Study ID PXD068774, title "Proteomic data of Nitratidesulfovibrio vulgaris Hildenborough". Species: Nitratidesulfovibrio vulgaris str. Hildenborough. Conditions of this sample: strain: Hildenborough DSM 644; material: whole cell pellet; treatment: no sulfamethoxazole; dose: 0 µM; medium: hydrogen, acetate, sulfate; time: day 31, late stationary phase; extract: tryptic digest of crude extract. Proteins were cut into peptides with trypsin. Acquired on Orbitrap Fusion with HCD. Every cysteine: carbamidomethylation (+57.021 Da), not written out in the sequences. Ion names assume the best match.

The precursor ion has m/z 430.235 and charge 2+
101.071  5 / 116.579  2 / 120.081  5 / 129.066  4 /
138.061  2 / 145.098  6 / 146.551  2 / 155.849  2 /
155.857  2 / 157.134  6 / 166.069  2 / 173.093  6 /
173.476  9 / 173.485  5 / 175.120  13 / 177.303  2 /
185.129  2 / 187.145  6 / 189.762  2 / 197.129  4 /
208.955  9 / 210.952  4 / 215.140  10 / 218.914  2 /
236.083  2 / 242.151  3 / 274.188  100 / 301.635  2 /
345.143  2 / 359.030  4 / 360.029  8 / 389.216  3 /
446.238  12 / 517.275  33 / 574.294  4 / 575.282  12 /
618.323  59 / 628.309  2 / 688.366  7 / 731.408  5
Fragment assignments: 101.07 is a2; 129.07 is b2; 145.10 is int TA-28; 157.13 is int AI-28; 173.09 is int TA; 175.12 is y1; 185.13 is int AI; 187.15 is int IT-28; 197.13 is int IT-18; 215.14 is int IT; 242.15 is b3; 274.19 is y2; 345.14 is int TAGD; 389.22 is y3; 446.24 is y4; 517.28 is y5; 618.32 is y6; 731.41 is y7
Candidate sequences:
1) GAITAGDVR [firm, 99%]
Modifications: none | Molecular formula: C35H62N12O13 | Matched intensity: 76% | Measured neutral mass: 858.455 Da | Order not shown by the fragments: G1-A2